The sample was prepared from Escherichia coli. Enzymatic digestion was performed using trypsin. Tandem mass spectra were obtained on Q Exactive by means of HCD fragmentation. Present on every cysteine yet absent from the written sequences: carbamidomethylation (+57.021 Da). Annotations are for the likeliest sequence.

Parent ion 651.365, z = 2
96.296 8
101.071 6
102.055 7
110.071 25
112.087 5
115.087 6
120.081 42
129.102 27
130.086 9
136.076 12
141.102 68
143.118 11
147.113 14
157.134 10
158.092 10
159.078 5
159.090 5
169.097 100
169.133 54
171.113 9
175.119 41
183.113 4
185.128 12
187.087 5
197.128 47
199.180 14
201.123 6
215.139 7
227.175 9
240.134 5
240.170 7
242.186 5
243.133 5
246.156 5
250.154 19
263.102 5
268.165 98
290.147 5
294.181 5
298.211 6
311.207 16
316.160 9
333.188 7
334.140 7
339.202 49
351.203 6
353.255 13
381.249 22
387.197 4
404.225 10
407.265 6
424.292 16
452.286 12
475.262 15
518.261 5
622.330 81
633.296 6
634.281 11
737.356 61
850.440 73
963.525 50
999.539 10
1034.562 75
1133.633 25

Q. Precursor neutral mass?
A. 1300.715 Da, where the mass equals 2 times (m/z − 1.00728).

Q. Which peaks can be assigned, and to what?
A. y1 +R at 175.12 | y2 +A at 246.16 | y3 +S at 333.19 | y4 +A at 404.23 | y5 +A at 475.26 | y6 +F at 622.33 | y7 +D at 737.36 | y8 +L at 850.44 | y9 +L at 963.53 | y10 +A at 1034.56 | y11 +V at 1133.63 | b2 +AP at 169.10 | b3 +V at 268.17 | b4 +A at 339.20 | b5 +L at 452.29 | y1-NH3 at 158.09 | y3-NH3 at 316.16 | y4-NH3 at 387.20 | b3-H2O at 250.15 | a2 at 141.10 | a3 at 240.17 | a4 at 311.21 | a5 at 424.29 | internal VA-CO at 143.12 | internal AL-CO at 157.13 | internal AS at 159.08 | internal PV-CO at 169.13 | internal VA at 171.11 | internal AL at 185.13 | internal PV at 197.13 | internal LL-CO at 199.18 | internal LL at 227.18 | internal DF at 263.10 | internal FAA at 290.15 | internal ALL at 298.21 | internal DFA at 334.14 | internal PVAL at 381.25 | imm(R-NH3) at 112.09 | imm(F) at 120.08

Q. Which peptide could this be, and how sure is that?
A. APVALLDFAASAR
Estimated probability: 99%

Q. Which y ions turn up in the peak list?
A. y1, y2, y3, y4, y5, y6, y7, y8, y9, y10 and y11.

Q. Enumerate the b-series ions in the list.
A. b2, b3, b4 and b5.